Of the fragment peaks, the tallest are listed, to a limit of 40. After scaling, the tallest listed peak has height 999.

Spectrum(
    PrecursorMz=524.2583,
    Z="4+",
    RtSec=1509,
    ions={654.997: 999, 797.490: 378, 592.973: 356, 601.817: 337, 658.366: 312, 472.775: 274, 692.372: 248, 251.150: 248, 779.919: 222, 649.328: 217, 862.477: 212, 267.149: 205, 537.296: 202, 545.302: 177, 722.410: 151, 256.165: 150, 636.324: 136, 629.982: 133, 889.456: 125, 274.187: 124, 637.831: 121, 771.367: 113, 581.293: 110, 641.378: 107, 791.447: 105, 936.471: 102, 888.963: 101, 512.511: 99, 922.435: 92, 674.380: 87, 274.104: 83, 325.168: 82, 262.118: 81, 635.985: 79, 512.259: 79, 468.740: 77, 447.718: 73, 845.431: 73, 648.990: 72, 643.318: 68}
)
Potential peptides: {"MGESMDKLEEFRPAGLAGR": "99%"}
Formula: C88H144N26O29S2; Calculated monoisotopic mass: 2093.0034 Da; Precursor mass error: +0.3 ppm; Explained intensity: 54%; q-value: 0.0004; Species: Myxococcus xanthus; Neutral mass: 2093.004 Da; Specificity: one end was not made by the enzyme; Order taken from the database: P13-R19
Ions assigned:
- 654.997: y18+++
- 797.490: y8
- 592.973: y16+++
- 601.817: y11++
- 658.366: y12++
- 472.775: y9++
- 779.919: y14++
- 537.296: y10++
- 722.410: y13++
- 636.324: y17+++ M+1
- 641.378: y7
- 888.963: y16++
- 274.104: internal GES
- 635.985: y17+++
- 845.431: y15++

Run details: Derived from Myxococcus xanthus. Sample details: material: cells; treatment: biotin 100 µM and cephalexin 35 µg/ml; time: 4 h; medium: 1% CTT liquid medium; extract: streptavidin enrichment of biotinylated proteins, on-bead tryptic digest. Proteins were cut into peptides with trypsin. Mass spectrometer: Orbitrap Exploris 480. Fragmentation method: HCD.